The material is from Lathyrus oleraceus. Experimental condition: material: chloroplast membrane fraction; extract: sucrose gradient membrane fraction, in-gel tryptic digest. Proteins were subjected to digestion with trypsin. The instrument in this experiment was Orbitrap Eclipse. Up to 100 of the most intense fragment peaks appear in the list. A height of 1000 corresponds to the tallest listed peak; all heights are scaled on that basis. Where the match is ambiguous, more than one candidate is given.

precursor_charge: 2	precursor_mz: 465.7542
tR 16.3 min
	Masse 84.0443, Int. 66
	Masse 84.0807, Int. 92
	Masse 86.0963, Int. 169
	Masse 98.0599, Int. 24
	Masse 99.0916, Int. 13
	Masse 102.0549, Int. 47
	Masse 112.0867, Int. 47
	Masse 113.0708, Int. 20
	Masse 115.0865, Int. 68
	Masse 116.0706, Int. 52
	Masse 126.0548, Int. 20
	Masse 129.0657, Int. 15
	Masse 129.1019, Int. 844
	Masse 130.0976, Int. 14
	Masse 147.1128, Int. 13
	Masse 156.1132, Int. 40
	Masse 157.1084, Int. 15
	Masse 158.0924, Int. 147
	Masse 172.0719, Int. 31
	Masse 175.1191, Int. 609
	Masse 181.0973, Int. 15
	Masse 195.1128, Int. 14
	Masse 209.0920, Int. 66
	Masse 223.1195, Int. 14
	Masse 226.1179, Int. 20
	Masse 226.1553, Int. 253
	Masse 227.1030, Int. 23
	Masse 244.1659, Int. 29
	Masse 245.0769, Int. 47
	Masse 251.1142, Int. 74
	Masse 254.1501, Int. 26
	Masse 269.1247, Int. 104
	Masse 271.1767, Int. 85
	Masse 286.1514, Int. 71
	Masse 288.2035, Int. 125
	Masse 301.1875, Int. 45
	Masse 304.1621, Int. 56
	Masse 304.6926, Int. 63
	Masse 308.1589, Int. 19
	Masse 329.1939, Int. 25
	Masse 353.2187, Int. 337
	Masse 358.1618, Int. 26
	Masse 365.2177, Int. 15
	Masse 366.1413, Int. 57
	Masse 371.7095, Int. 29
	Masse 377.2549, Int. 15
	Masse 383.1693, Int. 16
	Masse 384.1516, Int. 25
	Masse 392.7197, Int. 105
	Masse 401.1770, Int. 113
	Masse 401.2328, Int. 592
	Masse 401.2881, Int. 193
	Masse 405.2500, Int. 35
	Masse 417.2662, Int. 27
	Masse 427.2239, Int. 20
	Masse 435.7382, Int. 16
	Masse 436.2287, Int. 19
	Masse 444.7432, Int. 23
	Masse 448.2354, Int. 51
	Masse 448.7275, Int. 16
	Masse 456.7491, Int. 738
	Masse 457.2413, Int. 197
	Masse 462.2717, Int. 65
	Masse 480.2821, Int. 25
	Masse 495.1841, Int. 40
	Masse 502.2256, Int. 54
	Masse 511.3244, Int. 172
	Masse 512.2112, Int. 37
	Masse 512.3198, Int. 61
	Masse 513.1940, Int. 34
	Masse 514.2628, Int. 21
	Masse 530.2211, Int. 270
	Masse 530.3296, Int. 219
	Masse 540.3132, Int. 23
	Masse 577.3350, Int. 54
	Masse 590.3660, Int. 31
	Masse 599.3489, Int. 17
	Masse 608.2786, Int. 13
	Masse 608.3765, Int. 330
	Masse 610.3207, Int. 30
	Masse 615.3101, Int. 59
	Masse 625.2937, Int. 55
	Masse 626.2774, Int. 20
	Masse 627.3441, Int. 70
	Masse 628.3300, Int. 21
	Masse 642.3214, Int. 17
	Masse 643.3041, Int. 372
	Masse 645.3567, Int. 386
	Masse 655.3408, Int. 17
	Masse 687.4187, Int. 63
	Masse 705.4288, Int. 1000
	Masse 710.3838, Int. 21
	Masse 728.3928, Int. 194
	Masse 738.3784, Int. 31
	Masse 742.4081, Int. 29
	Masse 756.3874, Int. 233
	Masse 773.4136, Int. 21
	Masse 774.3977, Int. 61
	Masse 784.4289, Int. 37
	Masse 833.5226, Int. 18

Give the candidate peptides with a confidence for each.
ERDELLR
ID confidence: 99%

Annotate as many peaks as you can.
mz,ion
84.04,Imm-E-H2O
86.10,Imm-L/I
102.05,a1
112.09,Imm-R-NH3
157.11,y1-H2O
158.09,y1-NH3
175.12,y1
245.08,internal DE
269.12,b2-NH3
271.18,y2-NH3
286.15,b2
288.20,y2
358.16,internal DEL
383.17,b3-H2O
384.15,b3-NH3
392.72,y6-NH3++
401.18,b3
401.23,y6++
401.29,y3
456.75,parent-H2O++
457.24,parent-NH3++
502.23,a4
512.21,b4-H2O
512.32,y4-H2O
513.19,b4-NH3
514.26,internal RDEL
530.22,b4
530.33,y4
615.31,a5
625.29,b5-H2O
626.28,b5-NH3
627.34,y5-H2O
628.33,y5-NH3
643.30,b5
645.36,y5
728.39,a6
738.38,b6-H2O
756.39,b6
784.43,y6-NH3

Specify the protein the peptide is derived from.
Peptidoglycan binding-like domain-containing protein (KIW84_063795, A0A9D4WB05, Pisum sativum), residues 79 to 85.

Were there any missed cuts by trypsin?
Yes: after R2 (1 in all).

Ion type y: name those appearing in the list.
y1, y2, y3, y4, y5 and y6.

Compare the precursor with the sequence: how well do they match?
m/z (calc) = 465.7538; error = +0.9 ppm.